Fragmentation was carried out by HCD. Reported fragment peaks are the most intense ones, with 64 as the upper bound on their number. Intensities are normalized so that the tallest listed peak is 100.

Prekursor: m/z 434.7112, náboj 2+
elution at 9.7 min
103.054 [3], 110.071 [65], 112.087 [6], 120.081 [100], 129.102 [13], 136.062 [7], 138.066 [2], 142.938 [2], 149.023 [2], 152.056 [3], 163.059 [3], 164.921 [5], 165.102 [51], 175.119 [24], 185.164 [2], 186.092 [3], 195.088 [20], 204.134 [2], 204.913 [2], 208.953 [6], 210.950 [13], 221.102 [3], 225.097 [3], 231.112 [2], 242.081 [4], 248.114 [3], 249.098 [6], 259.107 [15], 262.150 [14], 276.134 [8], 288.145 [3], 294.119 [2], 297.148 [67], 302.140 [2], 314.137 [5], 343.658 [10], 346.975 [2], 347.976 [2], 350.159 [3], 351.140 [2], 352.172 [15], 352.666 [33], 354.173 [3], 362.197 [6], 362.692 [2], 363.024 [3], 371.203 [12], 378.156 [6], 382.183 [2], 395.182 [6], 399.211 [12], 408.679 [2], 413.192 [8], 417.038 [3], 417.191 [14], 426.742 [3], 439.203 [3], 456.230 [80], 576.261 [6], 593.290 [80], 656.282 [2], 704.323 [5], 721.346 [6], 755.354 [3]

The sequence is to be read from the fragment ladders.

Neutral mass 867.408 Da (precursor m/z 434.7112, 2+).

y ladder, starting at 19.018 for water plus a proton, read from the C-terminus:
y1 175.119: +156.101 = R
y2 262.150: +87.031 = S
y3 399.211: +137.061 = H
y4 456.230: +57.019 = G
y5 593.290: +137.060 = H
y6 721.346: +128.056 = Q
MH+ - last y ion: 147.07 = F

For the b series, read from the N-terminus and start from a proton (1.007):
b2 276.134: +275.127 = tentatively F + Q, or K + M(+15.99), order unknown
b3 413.192: +137.058 = H

The spectrum is assigned to FQHGHSR, calculated mass 867.410 Da.

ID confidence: 99%
Peak annotations: y1 175.12; y2 262.15; y3 399.21; y4 456.23; y5 593.29; y5++ 297.15; y6 721.35; b2 276.13; b3 413.19; y3-NH3 382.18; y4-NH3 439.20; y5-NH3 576.26; y5-H2O++ 288.15; y6-NH3 704.32; y6-H2O++ 352.17; y6-NH3++ 352.67; b2-NH3 259.11; b3-H2O 395.18; HG internal 195.09; HS internal 225.10; H immonium 110.07; R-NH3 immonium 112.09; F immonium 120.08